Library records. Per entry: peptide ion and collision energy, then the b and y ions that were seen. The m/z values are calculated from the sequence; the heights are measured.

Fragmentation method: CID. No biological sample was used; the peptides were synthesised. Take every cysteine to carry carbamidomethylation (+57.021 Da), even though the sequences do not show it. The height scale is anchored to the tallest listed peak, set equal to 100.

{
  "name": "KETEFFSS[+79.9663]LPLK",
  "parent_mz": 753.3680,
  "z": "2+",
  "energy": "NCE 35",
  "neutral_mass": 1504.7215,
  "x": [258.14,260.20,357.25,359.19,362.69,391.69,436.22,470.33,488.24,509.75,518.70,574.28,575.25,623.77,624.80,635.30,637.33,680.32,689.32,724.36,782.37,869.40,871.43,1018.50,1036.40,1147.54,1149.49,1246.54,1248.59,1359.62,1377.63],
  "relInt": [11.00,7.00,79.98,8.00,4.00,4.00,3.00,54.98,21.00,10.00,8.00,9.00,18.99,18.01,34.01,35.01,37.99,52.98,100.00,48.00,28.00,29.00,22.00,29.00,8.00,10.00,20.00,7.00,24.00,28.00,8.00],
  "annotation": ["b2","y2","y3","b3","y6++","b6++","y7++","y4","b4","y8++","b8++","y9++","b9++","b10++","y10++","b5","y5","b11++","y11++","y6","b6","b7","y7","y8","b8","y9","b9","b10","y10","b11","y11"]
}

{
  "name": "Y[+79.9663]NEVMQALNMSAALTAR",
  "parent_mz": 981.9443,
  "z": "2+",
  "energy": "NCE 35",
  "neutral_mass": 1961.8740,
  "x": [347.20,358.08,410.72,460.29,487.12,524.28,531.32,559.80,586.19,602.36,623.83,689.39,717.23,738.89,803.41,820.43,845.29,860.43,916.33,934.48,1029.41,1047.56,1118.60,1143.45,1246.66,1274.49,1361.53,1377.70,1432.56,1476.77,1503.60,1616.68,1717.73,1719.85,1788.77],
  "relInt": [26.00,18.99,1.00,27.00,18.01,2.00,28.00,2.00,24.00,24.00,1.00,49.00,20.00,3.00,17.00,37.99,26.00,8.00,39.99,100.00,37.99,54.98,58.98,15.00,49.00,29.00,12.00,54.98,9.00,9.00,14.00,27.00,7.00,7.00,6.00],
  "annotation": ["y3","b2","y8++","y4","b3","y10++","y5","y11++","b4","y6","y12++","y7","b5","y14++","y15++","y8","b6","y16++","b7","y9","b8","y10","y11","b9","y12","b10","b11","y13","b12","y14","b13","b14","b15","y16","b16"]
}

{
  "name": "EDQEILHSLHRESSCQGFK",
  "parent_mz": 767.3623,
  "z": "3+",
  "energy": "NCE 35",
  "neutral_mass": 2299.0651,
  "x": [245.08,294.18,351.20,373.14,476.72,479.26,502.18,533.26,549.75,615.26,618.28,639.29,674.82,679.84,718.34,726.32,728.35,744.37,786.87,787.88,813.36,843.41,865.41,899.95,911.41,942.40,952.44,964.48,975.44,1003.95,1028.51,1065.52,1077.49,1086.02,1098.50,1202.58],
  "relInt": [2.00,2.00,3.00,4.00,1.00,1.00,5.00,1.00,9.00,5.00,18.99,5.00,22.00,58.01,68.02,4.00,4.00,5.00,75.98,15.00,6.00,100.00,7.00,46.00,1.00,4.00,4.00,34.01,4.00,8.00,8.00,10.00,15.00,2.00,1.00,2.00],
  "annotation": ["b2","y2","y3","b3","b8++","y4","b4","b9++","y9++","b5","y10++","y5","y11++","b11++","y12++","y6","b6","b12++","y13++","b13++","y7","y14++","b7","y15++","b15++","y8","b8","y16++","b16++","b17++","y17++","b9","b18++","y18++","y9","b10"]
}

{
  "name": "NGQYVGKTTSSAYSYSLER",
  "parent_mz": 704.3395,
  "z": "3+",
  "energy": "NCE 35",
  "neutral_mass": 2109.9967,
  "x": [300.13,304.16,334.17,374.19,377.69,417.25,424.72,459.22,463.19,475.24,494.74,504.28,518.76,538.26,562.26,581.77,597.79,619.28,632.30,667.34,679.32,682.82,722.84,746.87,747.38,754.37,775.38,804.37,824.91,847.89,848.43,904.43,906.44,917.44,949.47,968.95,970.47,988.47,998.98,1036.51,1075.51,1123.54,1162.54,1194.57,1263.59],
  "relInt": [5.00,16.00,1.00,3.00,1.00,20.00,1.00,16.00,2.00,4.00,2.00,50.98,11.00,6.00,16.00,11.00,33.01,7.00,17.00,72.02,50.00,23.00,21.00,4.00,35.01,91.99,5.00,22.00,4.00,10.00,18.99,17.00,2.00,100.00,9.00,15.00,5.00,20.00,4.00,5.00,12.00,2.00,5.00,7.00,1.00],
  "annotation": ["b3","y2","y5++","b7++","y6++","y3","b8++","y7++","b4","b9++","y8++","y4","b10++","y9++","b5","y10++","b12++","b6","y11++","y5","b13++","y12++","b14++","y13++","b7","y6","y14++","b15++","y15++","b16++","b8","b17++","y16++","y7","b9","b18++","y17++","y8","y18++","b10","y9","b11","y10","b12","y11"]
}

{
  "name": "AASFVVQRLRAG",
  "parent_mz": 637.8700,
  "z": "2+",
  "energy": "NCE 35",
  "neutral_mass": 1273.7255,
  "x": [230.11,303.18,350.71,377.18,400.25,416.26,430.24,449.78,476.25,486.78,523.32,564.84,566.83,572.36,575.32,600.35,602.35,700.42,703.38,799.49,859.48,898.56,972.56],
  "relInt": [6.25,9.38,4.17,8.33,3.12,22.91,7.29,6.25,15.62,3.12,15.62,100.00,17.71,11.46,12.50,10.42,14.59,6.25,2.08,10.42,19.79,3.12,8.33],
  "annotation": ["b3","y3","y6++","b4","y7++","y4","b8++","y8++","b5","b9++","y9++","b10++","y10++","y5","b6","b11++","y11++","y6","b7","y7","b8","y8","b9"]
}

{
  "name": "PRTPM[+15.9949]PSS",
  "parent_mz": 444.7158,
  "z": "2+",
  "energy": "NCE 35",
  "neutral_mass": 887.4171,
  "x": [193.08,254.16,290.13,300.15,348.68,355.21,392.19,437.17,534.22,599.30,635.27],
  "relInt": [2.00,11.00,62.01,7.00,6.00,5.00,100.00,1.00,8.00,95.02,4.00],
  "annotation": ["y2","b2","y3","b5++","b6++","b3","b7++","y4","y5","b5","y6"]
}

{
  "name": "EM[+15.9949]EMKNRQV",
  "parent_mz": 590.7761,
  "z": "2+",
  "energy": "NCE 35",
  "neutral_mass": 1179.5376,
  "x": [258.65,277.09,388.22,402.25,406.13,452.74,468.21,516.29,526.25,532.24,537.17,644.38,775.42,904.47],
  "relInt": [23.07,7.69,92.29,23.07,7.69,15.38,23.07,100.00,84.62,69.24,15.38,46.14,38.45,46.14],
  "annotation": ["y4++","b2","y6++","y3","b3","y7++","b7++","y4","y8++","b8++","b4","y5","y6","y7"]
}

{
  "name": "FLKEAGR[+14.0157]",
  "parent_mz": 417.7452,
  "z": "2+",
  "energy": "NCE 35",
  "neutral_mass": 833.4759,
  "x": [189.13,246.16,261.16,287.67,317.19,344.21,389.25,446.24,518.30,574.33,589.33,646.36,687.41],
  "relInt": [3.00,5.00,15.00,75.98,31.01,25.00,5.00,81.01,11.00,100.00,2.00,1.00,3.00],
  "annotation": ["y1","y2","b2","y5++","y3","y6++","b3","y4","b4","y5","b5","b6","y6"]
}

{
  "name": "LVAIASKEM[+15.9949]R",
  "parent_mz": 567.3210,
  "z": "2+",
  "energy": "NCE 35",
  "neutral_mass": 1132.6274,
  "x": [213.16,284.20,322.15,369.18,397.28,425.73,451.20,461.24,468.32,510.78,555.35,579.29,666.32,683.45,737.36,812.49,850.45,921.48],
  "relInt": [26.66,39.99,30.00,26.66,10.00,23.33,23.33,100.00,10.00,26.66,6.67,13.33,56.69,6.67,93.31,39.99,20.00,36.67],
  "annotation": ["b2","b3","y2","y6++","b4","y7++","y3","y8++","b5","y9++","b6","y4","y5","b7","y6","b8","y7","y8"]
}

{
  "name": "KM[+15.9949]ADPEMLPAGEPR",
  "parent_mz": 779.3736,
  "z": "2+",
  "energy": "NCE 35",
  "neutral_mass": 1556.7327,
  "x": [272.17,276.14,347.17,435.73,458.24,462.20,500.25,515.24,529.27,548.78,550.76,606.29,626.33,641.81,643.79,688.30,692.32,715.33,739.41,819.34,870.45,932.42,1029.47,1096.55,1211.57,1282.61,1286.58,1429.65],
  "relInt": [9.00,2.00,1.00,1.00,1.00,32.01,1.00,1.00,2.00,3.00,5.00,2.00,30.00,2.00,2.00,5.00,1.00,30.00,12.00,2.00,6.00,11.00,2.00,100.00,4.00,8.00,11.00,4.00],
  "annotation": ["y2","b2","b3","y8++","y4","b4","y9++","b9++","y5","y10++","b10++","y11++","y6","y12++","b12++","b6","b13++","y13++","y7","b7","y8","b8","b9","y10","y11","y12","b12","y13"]
}

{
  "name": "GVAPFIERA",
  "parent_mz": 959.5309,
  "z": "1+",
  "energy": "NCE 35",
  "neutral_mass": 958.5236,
  "x": [375.20,472.26,488.28,585.34,635.35,714.38,732.40,803.44,870.48,902.51],
  "relInt": [5.97,22.39,8.95,26.86,1.49,32.84,70.17,19.40,100.00,4.48],
  "annotation": ["y3","b5","y4","b6","y5","b7","y6","y7","b8","y8"]
}